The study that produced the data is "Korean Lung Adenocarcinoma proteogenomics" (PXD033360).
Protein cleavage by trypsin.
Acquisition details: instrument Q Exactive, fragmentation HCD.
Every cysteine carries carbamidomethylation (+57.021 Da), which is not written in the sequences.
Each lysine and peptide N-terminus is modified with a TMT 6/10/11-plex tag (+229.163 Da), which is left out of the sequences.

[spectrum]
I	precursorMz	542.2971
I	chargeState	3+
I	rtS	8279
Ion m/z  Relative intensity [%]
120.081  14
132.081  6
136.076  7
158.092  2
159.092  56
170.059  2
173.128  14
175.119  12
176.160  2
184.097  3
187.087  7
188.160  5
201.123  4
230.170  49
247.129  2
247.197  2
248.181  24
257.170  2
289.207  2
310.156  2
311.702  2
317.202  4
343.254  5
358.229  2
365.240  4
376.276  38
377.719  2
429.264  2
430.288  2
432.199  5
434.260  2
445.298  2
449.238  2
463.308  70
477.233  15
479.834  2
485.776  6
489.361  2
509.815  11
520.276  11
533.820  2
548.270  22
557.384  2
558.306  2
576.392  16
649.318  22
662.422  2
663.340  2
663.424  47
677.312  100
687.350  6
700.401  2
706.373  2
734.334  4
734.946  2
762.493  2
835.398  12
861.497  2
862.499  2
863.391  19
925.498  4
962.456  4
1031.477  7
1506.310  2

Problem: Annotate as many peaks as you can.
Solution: 677.31 is b4, 463.31 is y2, 159.09 is Imm-W, 230.17 is cleaved tag, 663.42 is y4, 376.28 is y1, 649.32 is a4, 548.27 is b3, 863.39 is b5, 576.39 is y3, 477.23 is b2, 173.13 is int SL-CO, 835.40 is a5, 520.28 is a3, 1031.48 is b7-H2O, 201.12 is int SL, 962.46 is b6, 317.20 is b1, 289.21 is a1, 762.49 is y5, 449.24 is a2, 445.30 is y2-H2O

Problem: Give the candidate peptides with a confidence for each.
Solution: SCAEWVSLSK
Confidence in the match: 0.99

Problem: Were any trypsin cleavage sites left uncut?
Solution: The peptide contains none.